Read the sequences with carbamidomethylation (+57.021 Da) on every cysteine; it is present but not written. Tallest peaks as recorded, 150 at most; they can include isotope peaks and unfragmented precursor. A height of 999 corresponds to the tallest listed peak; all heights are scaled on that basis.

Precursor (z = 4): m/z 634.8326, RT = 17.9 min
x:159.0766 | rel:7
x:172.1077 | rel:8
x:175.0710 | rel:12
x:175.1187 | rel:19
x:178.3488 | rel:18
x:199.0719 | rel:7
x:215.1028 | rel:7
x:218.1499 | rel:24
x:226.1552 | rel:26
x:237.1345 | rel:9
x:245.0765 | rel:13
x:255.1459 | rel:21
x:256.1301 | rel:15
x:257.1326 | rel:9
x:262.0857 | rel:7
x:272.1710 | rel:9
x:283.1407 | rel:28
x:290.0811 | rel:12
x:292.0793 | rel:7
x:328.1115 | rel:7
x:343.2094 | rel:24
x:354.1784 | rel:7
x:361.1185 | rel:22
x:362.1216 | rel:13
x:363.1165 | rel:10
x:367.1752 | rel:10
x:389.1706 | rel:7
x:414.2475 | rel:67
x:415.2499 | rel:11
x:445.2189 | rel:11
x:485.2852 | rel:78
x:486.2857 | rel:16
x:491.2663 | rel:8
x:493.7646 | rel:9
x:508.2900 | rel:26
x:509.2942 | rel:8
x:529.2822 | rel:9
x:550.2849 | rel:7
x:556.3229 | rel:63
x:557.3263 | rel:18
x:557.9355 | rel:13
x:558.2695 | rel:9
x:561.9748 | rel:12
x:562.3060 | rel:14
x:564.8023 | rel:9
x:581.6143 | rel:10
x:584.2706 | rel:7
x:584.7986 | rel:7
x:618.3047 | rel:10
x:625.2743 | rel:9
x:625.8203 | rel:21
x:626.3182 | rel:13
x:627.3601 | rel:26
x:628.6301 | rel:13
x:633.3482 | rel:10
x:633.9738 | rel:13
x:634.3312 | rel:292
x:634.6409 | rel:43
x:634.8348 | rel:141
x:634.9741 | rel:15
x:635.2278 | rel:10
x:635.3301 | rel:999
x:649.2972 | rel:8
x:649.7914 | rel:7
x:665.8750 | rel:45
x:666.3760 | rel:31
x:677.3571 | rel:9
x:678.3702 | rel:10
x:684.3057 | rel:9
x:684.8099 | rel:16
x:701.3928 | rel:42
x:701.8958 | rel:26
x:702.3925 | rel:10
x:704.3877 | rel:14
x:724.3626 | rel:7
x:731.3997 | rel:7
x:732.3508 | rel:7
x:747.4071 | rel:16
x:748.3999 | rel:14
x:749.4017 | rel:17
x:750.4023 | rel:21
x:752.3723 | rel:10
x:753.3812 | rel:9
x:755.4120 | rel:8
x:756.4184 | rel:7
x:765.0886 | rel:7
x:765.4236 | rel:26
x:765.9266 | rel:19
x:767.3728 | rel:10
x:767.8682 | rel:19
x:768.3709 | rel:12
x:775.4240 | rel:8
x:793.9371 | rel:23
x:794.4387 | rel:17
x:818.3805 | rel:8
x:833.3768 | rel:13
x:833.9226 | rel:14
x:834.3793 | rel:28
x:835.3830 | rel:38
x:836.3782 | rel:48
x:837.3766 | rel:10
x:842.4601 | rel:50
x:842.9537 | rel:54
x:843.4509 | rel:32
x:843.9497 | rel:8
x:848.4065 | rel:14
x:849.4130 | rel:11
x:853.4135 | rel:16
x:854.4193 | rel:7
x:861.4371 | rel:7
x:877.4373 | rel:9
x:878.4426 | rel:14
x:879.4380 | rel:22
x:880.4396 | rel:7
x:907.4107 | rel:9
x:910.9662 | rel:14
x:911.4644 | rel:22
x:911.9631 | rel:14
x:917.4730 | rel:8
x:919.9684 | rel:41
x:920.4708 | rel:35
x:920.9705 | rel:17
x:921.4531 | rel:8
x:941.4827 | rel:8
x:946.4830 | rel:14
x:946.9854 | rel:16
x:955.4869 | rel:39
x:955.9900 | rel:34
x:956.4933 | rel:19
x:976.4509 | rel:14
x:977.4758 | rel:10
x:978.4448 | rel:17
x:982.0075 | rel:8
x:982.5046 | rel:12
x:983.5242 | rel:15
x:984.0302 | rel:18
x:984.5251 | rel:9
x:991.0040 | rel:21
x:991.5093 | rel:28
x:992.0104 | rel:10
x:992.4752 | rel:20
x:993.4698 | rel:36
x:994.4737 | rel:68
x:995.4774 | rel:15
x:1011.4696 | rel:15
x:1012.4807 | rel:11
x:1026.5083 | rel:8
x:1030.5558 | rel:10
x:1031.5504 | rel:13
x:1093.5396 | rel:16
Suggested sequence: EDTPKPGQPGQAPRPAGPGAAAAAAPR [99%]
Modifications: none
Elemental formula: C108H174N36O35
Monoisotopic mass: 2535.2942 Da
From protein: Small ribosomal subunit protein eS26z (RPS26B, Q8LPJ7)
Position in protein: 106-132
Neutral mass: 2535.301 Da
Order taken from the database: E1-D2, T3-K5, P6-Q8, P13-P18
Ions assigned:
- 172.1077: y3^2
- 175.1187: y1
- 226.1552: internal PK
- 245.0765: b2
- 255.1459: y2-NH3
- 272.1710: y2
- 283.1407: internal PGQ
- 328.1115: b3-H2O
- 343.2094: y3
- 354.1784: b7-H2O^2
- 414.2475: y4
- 415.2499: y4 isotope
- 485.2852: y5
- 486.2857: y5 isotope
- 508.2900: internal PKPGQ
- 509.2942: internal PKPGQ isotope
- 556.3229: y6
- 557.3263: y6 isotope
- 561.9748: y19^3
- 562.3060: y19^3 isotope
- 627.3601: y7
- 634.8348: prec^4
- 665.8750: y15^2
- 666.3760: y15^2 isotope
- 701.3928: y16^2
- 701.8958: y16^2 isotope
- 702.3925: y16^2 2nd isotope
- 755.4120: y9
- 756.4184: y9 isotope
- 765.4236: y17^2
- 765.9266: y17^2 isotope
- 793.9371: y18^2
- 794.4387: y18^2 isotope
- 833.9226: b17-H2O^2
- 836.3782: b8-NH3
- 837.3766: b8-NH3 isotope
- 842.4601: y19^2
- 853.4135: b8
- 854.4193: b8 isotope
- 910.9662: b19-H2O^2
- 911.4644: b19-NH3^2
- 911.9631: b19-NH3^2 isotope
- 919.9684: b19^2
- 920.4708: b19^2 isotope
- 920.9705: b19^2 2nd isotope
- 946.4830: b20-H2O^2
- 946.9854: b20-H2O^2 isotope
- 955.4869: b20^2
- 955.9900: b20^2 isotope
- 956.4933: b20^2 2nd isotope
- 982.0075: b21-H2O^2
- 982.5046: b21-NH3^2
- 983.5242: y22^2
- 984.0302: y22^2 isotope
- 984.5251: y22^2 2nd isotope
- 991.0040: b21^2
- 991.5093: b21^2 isotope
- 992.0104: b21^2 2nd isotope
- 1026.5083: b22^2

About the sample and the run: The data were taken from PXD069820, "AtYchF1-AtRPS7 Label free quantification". The biological material was derived from Arabidopsis thaliana. Experimental condition: material: whole seedlings; time: 11 days old. Cleaved with trypsin. Fragmentation by HCD; spectra measured on Orbitrap Fusion Lumos.